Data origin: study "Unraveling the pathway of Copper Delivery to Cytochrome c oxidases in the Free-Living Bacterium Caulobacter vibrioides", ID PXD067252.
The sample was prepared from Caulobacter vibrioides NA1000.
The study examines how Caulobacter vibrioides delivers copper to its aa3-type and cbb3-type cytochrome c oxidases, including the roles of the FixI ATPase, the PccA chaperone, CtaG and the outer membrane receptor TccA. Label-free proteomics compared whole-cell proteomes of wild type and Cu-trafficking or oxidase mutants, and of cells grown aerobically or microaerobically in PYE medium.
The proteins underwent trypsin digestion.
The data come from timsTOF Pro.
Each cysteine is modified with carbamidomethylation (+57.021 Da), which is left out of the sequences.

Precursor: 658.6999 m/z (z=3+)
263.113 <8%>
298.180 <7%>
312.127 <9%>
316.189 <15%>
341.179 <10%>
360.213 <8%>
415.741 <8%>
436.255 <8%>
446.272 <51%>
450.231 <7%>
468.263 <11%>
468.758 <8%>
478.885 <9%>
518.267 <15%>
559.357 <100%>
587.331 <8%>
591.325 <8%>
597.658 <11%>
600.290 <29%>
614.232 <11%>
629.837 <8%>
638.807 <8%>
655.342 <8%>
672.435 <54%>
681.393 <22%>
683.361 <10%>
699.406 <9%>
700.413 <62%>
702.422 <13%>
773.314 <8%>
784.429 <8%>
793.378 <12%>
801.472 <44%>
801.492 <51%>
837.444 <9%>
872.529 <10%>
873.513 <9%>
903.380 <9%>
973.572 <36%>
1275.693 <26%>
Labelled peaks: 316.19 [int(TIT)], 446.27 [y4], 559.36 [y5], 629.84 [y12-17(2+)], 672.44 [y6], 681.39 [b7-18], 699.41 [b7], 801.49 [y7], 872.53 [y8], 973.57 [y9], 1275.69 [y12]
Interpretation: GLQSVTITSNTAELITAVR (fairly high)
Modifications: none
Molecular formula: C84H148N24O30
Monoisotopic mass: 1973.0793 Da
Mass error: -0.7 ppm
Bond coverage: 7 of 18
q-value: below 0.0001
Stretches of unproven order: G1-I7, T8-N10, T16-R19